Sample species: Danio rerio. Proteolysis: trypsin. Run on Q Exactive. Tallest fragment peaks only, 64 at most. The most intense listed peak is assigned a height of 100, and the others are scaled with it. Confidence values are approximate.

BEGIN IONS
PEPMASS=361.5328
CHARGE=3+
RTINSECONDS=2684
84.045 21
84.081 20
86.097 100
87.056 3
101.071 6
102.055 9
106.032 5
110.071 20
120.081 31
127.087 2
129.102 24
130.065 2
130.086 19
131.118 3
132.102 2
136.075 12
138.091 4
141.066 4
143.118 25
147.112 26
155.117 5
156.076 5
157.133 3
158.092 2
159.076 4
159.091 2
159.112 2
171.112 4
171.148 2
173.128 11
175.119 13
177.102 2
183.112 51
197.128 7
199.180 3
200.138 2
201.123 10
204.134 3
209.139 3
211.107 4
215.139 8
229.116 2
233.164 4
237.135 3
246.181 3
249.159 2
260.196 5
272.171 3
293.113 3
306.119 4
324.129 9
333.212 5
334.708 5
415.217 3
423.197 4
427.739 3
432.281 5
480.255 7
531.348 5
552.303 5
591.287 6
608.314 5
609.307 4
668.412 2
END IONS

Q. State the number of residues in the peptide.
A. Its length is 10 residues.

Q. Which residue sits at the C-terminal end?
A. Lysine, symbol K.

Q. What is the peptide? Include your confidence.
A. EVGEHVVSVK 99%

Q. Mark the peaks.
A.
ion	m/z
y1	147.112
y2	246.181
y3	333.212
y4	432.281
y5	531.348
y6	668.412
y6^2	334.708
y8^2	427.739
b2	229.116
y1-H2O	129.102
y1-NH3	130.086
b2-H2O	211.107
a1	102.055
a2	201.123
int. GEH-H2O	306.119
int. GEH	324.129
int. VGEH	423.197
immonium E-H2O	84.045
immonium K-NH3	84.081
immonium H	110.071

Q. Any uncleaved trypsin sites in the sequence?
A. The peptide contains none.

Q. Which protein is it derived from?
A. Filamin-C isoform X1 (flncb, A0AC58J9J5), residues 2057 to 2066.

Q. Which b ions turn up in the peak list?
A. b2.

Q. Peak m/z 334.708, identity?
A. At m/z 334.708 the ion is y6^2, which denotes the last 6 residues (HVVSVK), charge 2+.